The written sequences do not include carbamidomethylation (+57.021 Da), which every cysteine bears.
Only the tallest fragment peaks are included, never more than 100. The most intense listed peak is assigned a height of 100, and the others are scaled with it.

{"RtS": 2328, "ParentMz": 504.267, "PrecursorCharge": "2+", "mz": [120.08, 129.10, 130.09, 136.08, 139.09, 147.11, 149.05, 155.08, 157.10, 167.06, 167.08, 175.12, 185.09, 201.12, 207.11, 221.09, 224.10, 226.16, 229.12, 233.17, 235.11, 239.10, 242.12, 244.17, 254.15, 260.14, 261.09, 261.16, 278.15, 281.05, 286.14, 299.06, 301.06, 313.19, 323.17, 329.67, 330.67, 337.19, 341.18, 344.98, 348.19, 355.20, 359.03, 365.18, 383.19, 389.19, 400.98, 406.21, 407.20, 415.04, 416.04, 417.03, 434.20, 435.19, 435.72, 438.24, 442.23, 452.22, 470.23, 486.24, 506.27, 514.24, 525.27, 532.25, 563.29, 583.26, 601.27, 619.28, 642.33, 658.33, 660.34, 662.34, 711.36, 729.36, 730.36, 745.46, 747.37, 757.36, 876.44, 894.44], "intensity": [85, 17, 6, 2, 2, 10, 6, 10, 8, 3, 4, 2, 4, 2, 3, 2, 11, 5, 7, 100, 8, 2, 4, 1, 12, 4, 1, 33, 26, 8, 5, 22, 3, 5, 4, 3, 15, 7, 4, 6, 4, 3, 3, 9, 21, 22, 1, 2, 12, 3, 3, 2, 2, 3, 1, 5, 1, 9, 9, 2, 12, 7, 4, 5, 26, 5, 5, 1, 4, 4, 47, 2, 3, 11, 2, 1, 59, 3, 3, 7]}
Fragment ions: y1 at 147.11, y2 at 278.15, y3 at 407.20, y4 at 506.27, y5 at 563.29, y6 at 660.34, y6^2 at 330.67, y7 at 747.37, y8 at 894.44, b2 at 261.16, b3 at 348.19, y1-H2O at 129.10, y1-NH3 at 130.09, y2-H2O at 260.14, y3-H2O at 389.19, y6-H2O at 642.33, y7-H2O at 729.36, y7-NH3 at 730.36, y7-H2O^2 at 365.18, y8-H2O at 876.44, a2 at 233.17, PG internal at 155.08, GV internal at 157.10, SP-H2O internal at 167.08, SP internal at 185.09, VE-CO internal at 201.12, FS-CO internal at 207.11, SPG-H2O internal at 224.10, VE internal at 229.12, FS internal at 235.11, SPG internal at 242.12, PGV internal at 254.15, EM internal at 261.09, GVE internal at 286.14, SPGV internal at 341.18, PGVE internal at 383.19, PGVEM internal at 514.24, immonium F at 120.08
Sequence: LFSPGVEMK (high, 99%)
Formula: C46H74N10O13S | Calculated mass: 1006.5158 Da | Protein match: Uncharacterized protein KIAA2013 (KIAA2013, Q8IYS2) | Observed mass: 1006.519 Da | Order not fixed by the main ion series: none

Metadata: The sample comes from Homo sapiens. Method used for fragmentation: HCD.